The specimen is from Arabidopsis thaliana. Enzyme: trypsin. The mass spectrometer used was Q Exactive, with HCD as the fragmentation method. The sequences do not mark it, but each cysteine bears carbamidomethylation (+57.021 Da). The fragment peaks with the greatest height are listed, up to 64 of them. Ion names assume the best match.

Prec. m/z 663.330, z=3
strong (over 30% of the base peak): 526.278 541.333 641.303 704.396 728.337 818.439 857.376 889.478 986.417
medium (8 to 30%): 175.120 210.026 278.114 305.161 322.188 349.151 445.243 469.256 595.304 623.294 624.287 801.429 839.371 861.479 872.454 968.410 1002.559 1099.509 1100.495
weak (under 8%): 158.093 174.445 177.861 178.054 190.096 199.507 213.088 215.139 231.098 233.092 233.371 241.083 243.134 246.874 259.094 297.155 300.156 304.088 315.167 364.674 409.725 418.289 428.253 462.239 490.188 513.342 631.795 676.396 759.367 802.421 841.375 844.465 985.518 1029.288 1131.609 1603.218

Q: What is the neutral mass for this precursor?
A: 1986.968 Da, the result of (m/z minus 1.00728) times 3.

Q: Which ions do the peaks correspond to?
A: 175.120 y1; 322.188 y2; 469.256 y3; 526.278 y4; 641.303 y5; 728.337 y6; 364.674 y6^2+; 857.376 y7; 986.417 y8; 1099.509 y9; 315.167 b3; 428.253 b4; 541.333 b5; 704.396 b6; 818.439 b7; 409.725 b7^2+; 889.478 b8; 445.243 b8^2+; 1002.559 b9; 1131.609 b10; 158.093 y1-NH3; 305.161 y2-NH3; 624.287 y5-NH3; 839.371 y7-H2O; 968.410 y8-H2O; 297.155 b3-H2O; 801.429 b7-NH3; 872.454 b8-NH3; 985.518 b9-NH3; 513.342 a5; 861.479 a8; 215.139 internal-IE-CO; 231.098 internal-EE-CO; 241.083 internal-EE-H2O; 243.134 internal-IE; 259.094 internal-EE; 278.114 internal-YN; 300.156 internal-ADL; 349.151 internal-YNA; 462.239 internal-LYNA

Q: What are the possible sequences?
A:
  KADLLYNAIEESN(deam)GFFR (high)

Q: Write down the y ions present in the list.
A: y1, y2, y3, y4, y5, y6, y7, y8 and y9.

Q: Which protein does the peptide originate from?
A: Phosphoserine aminotransferase 1, chloroplastic (PSAT1, Q96255), residues 339 to 355 (not unique: other genes encoding it, 2).